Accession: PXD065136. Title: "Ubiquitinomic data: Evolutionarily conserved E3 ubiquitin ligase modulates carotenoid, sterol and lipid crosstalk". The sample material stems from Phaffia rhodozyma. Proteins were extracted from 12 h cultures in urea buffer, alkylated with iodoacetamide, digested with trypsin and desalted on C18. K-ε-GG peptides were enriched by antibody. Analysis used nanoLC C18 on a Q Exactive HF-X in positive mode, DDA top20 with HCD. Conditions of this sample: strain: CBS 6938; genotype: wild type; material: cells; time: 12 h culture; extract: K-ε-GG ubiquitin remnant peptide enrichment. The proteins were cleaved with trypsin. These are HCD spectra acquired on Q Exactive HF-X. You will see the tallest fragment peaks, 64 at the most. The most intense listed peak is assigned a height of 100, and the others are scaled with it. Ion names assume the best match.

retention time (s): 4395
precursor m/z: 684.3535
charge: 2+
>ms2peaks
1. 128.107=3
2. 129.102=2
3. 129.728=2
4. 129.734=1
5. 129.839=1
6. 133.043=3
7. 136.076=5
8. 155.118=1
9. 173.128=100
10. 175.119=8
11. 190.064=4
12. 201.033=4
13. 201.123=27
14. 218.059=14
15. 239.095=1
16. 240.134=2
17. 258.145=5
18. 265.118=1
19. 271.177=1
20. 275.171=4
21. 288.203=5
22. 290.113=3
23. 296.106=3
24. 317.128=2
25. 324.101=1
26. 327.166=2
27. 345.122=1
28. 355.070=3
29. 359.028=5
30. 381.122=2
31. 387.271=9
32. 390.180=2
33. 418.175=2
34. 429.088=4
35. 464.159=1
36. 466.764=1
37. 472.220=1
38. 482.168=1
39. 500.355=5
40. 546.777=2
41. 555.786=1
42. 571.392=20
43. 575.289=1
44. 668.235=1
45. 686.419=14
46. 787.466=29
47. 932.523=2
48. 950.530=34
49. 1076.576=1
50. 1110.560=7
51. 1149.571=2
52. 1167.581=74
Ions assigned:
- 175.119: y1+ +R
- 288.203: y2+ +L
- 387.271: y3+ +V
- 500.355: y4+ +I
- 571.392: y5+ +A
- 686.419: y6+ +D
- 787.466: y7+ +T
- 950.530: y8+ +Y
- 1110.560: y9+ +C[Carbamidomethyl]
- 555.786: y9++
- 1167.581: y10+ +G
- 201.123: b2+ +TV
- 258.145: b3+ +G
- 418.175: b4+ +C[Carbamidomethyl]
- 271.177: y2-NH3+
- 932.523: y8-H2O+
- 466.764: y8-H2O++
- 546.777: y9-H2O++
- 1149.571: y10-H2O+
- 575.289: y10-H2O++
- 240.134: b3-H2O+
- 173.128: a2+
- 390.180: a4+
- 190.064: internal GC[Carbamidomethyl]-CO
- 218.059: internal GC[Carbamidomethyl]
- 265.118: internal YT
- 296.106: internal C[Carbamidomethyl]Y-CO
- 317.128: internal VGC[Carbamidomethyl]
- 324.101: internal C[Carbamidomethyl]Y
- 381.122: internal GC[Carbamidomethyl]Y
- 482.168: internal GC[Carbamidomethyl]YT
- 133.043: Imm-C(cam)
- 136.076: Imm-Y
Best match: TVGC[Carbamidomethyl]YTDAIVLR
Chance of being right: 0.99
Next best: -
Modified residues: carbamidomethylation on C4
Elemental formula: C59H98N16O19S
Matched intensity: 90%
Protein match: Ammonium-dependent carbamoyl phosphate synthetase (A0A0F7SR08)
Residues whose order the peaks leave open: T1-V2